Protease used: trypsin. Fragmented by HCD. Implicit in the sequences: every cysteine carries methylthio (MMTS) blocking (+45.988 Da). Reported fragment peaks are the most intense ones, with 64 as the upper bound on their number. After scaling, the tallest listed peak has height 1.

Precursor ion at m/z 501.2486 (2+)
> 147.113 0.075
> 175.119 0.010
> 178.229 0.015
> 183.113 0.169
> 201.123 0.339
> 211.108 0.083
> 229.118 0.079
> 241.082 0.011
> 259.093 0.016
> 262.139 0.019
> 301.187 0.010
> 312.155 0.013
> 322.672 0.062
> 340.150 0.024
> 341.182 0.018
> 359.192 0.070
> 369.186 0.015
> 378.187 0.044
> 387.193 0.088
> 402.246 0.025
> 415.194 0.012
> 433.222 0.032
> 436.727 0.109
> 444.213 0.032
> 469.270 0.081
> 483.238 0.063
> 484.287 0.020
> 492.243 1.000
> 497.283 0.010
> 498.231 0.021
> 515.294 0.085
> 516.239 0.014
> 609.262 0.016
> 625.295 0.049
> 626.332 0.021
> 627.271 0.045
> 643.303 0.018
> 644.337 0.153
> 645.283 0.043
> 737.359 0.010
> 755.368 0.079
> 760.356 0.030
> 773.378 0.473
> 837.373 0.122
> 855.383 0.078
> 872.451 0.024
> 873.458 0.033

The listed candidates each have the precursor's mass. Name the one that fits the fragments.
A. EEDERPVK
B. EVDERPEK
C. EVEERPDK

Option C. Number of matched b and y ions: 5 for A, 7 for B and 13 for C.

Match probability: 0.99
Ions assigned: 492.243 is precursor-H2O(2+); 773.378 is y6; 201.123 is a2; 644.337 is y5; 837.373 is b7-H2O; 436.727 is y7(2+); 387.193 is y6(2+); 515.294 is y4; 211.108 is b2-H2O; 229.118 is b2; 755.368 is y6-H2O; 855.383 is b7; 147.113 is y1; 359.192 is y3; 322.672 is y5(2+); 625.295 is b5-H2O; 378.187 is y6-H2O(2+); 340.150 is b3-H2O; 872.451 is y7; 498.231 is internal-ERPD; 262.139 is y2; 643.303 is b5; 341.182 is y3-H2O; 259.093 is internal-EE; 369.186 is internal-RPD; 415.194 is internal-EER; 241.082 is internal-EE-H2O; 497.283 is y4-H2O